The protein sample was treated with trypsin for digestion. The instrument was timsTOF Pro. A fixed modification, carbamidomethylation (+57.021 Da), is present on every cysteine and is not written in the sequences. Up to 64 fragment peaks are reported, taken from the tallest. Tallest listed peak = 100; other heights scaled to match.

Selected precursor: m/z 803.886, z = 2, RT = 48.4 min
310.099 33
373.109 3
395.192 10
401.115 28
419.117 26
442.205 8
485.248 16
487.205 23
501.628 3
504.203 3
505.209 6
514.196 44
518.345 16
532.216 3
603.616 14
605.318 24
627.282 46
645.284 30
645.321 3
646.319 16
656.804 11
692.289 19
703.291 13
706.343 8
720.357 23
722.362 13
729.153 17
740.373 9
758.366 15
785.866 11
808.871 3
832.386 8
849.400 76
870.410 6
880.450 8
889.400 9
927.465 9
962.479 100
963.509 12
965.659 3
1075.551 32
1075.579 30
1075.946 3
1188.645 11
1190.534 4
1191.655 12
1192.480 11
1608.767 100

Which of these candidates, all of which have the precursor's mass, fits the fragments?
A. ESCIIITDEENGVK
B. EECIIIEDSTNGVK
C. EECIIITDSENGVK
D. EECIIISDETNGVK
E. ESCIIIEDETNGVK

B, EECIIIEDSTNGVK.

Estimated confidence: secure, 99%
Peaks accounted for:
- 401.12: b_3-18
- 419.12: b_3
- 514.20: b_4-18
- 532.22: b_4
- 605.32: y_6
- 627.28: b_5-18
- 645.28: b_5
- 720.36: y_7
- 740.37: b_6-18
- 758.37: b_6
- 849.40: y_8
- 962.48: y_9
- 1075.55: y_10
- 1188.65: y_11
- 1190.53: b_10